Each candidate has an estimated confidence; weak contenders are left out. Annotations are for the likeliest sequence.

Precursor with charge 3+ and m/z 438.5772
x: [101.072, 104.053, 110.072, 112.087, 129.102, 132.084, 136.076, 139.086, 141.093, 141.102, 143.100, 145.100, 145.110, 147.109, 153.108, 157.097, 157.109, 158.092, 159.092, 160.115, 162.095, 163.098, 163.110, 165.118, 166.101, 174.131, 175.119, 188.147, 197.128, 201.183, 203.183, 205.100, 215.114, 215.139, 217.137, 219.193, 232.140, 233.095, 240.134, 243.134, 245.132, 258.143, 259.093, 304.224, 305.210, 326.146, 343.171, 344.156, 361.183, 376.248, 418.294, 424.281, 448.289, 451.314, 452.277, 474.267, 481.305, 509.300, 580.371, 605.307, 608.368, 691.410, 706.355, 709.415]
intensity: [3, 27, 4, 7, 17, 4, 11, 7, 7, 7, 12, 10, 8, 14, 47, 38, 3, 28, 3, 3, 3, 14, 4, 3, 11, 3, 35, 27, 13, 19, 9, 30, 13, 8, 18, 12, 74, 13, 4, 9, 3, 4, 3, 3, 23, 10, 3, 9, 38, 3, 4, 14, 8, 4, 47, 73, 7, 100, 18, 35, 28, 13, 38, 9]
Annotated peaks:
imm(M) 104.053
imm(R-NH3) 112.087
int(GV-CO) 129.102
int(GV) 157.097
y1-H2O 157.109
y1-NH3 158.092
y1 175.119
int(TM-CO) 205.100
y2-NH3 215.114
int(IE-CO) 215.139
int(MI-CO) 217.137
y2 232.140
int(TM) 233.095
int(GVT-H2O) 240.134
int(IE) 243.134
int(MI) 245.132
int(GVT) 258.143
tag ion 305.210
y3-H2O 343.171
y3-NH3 344.156
y3 361.183
a1 424.281
b1 452.277
y4 474.267
a2 481.305
b2 509.300
a3 580.371
y5 605.307
b3 608.368
b4-H2O 691.410
y6 706.355
b4 709.415
Top candidate: [iTRAQ8plex]-FGVTMIEGR
Estimated confidence: 99%
Other contenders: none in contention
Modified residues: an iTRAQ 8-plex tag on the N-terminus; Formula: C51[13C]7H96N15[15N]O16S; Precursor error: -1.4 ppm; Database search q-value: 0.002; Precursor neutral mass: 1312.710 Da

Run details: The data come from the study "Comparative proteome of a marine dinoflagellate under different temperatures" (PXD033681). The biological material was derived from Prorocentrum donghaiense. The digesting enzyme was trypsin. Spectra were acquired by HCD fragmentation; the instrument was Q Exactive.